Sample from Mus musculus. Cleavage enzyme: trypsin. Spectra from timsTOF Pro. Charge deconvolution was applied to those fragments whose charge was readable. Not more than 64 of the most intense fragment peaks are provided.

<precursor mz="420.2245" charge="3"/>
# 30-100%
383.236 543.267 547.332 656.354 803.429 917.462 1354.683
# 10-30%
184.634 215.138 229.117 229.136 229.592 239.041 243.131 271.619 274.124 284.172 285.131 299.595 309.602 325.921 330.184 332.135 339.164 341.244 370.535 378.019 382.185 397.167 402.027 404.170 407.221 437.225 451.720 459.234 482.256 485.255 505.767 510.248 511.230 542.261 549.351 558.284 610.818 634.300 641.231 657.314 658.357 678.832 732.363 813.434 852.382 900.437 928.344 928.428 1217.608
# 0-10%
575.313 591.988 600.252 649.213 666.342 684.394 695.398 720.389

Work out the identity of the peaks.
{"284.17": "y2 +HK", "383.24": "y3 +V", "543.27": "y4 +C[+57.0215]", "656.35": "y5 +L", "803.43": "y6 +F", "917.46": "y7 +N", "459.23": "y7++", "229.12": "b2 +VE", "900.44": "y7-NH3", "510.25": "internal LC[+57.0215]VH"}

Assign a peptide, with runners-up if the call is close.
VEINFLC[+57.0215]VHK
Confidence: high
Competing matches: n/a

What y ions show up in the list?
y2, y3, y4, y5, y6 and y7.

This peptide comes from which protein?
Glycylpeptide N-tetradecanoyltransferase 1 (Nmt1, O70310), residues 243 to 252 (other genes whose proteins hold it: 1).